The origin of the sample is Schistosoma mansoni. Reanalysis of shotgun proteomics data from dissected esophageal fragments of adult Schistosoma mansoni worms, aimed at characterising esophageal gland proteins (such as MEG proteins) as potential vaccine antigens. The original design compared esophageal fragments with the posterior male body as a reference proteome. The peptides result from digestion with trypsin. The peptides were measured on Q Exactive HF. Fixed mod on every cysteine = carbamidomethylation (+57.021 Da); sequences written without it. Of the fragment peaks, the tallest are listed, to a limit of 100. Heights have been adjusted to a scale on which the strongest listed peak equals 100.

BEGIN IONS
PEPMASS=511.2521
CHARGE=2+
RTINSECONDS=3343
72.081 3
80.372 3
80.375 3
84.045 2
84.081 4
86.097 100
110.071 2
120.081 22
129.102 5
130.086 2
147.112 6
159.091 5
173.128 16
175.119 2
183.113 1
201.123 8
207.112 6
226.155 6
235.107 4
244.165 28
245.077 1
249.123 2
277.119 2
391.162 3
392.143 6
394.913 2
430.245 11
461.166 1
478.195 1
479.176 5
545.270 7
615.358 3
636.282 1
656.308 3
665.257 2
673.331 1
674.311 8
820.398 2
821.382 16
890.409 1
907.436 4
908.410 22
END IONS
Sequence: ISFQ[+0.9840]DWPK 0.98
Elemental formula: C49H68N10O14
Intensity explained: 89%
Bond coverage: 7 of 7
Residues the ladder does not order: none
Peak assignments: imm K-NH3 (84.08) | imm L/I (86.10) | imm F (120.08) | y1-H2O (129.10) | y1-NH3 (130.09) | y1 (147.11) | imm W (159.09) | a2 (173.13) | b2-H2O (183.11) | b2 (201.12) | int. SF-CO (207.11) | y2-H2O (226.16) | int. SF (235.11) | y2 (244.17) | int. Q[+0.9840]D (245.08) | int. FQ[+0.9840]-CO (249.12) | int. FQ[+0.9840] (277.12) | int. FQ[+0.9840]D (392.14) | y3 (430.25) | int. SFQ[+0.9840]D (479.18) | y4 (545.27) | y5-H2O (656.31) | y5 (674.31) | y6 (821.38) | y7-H2O (890.41) | y7 (908.41)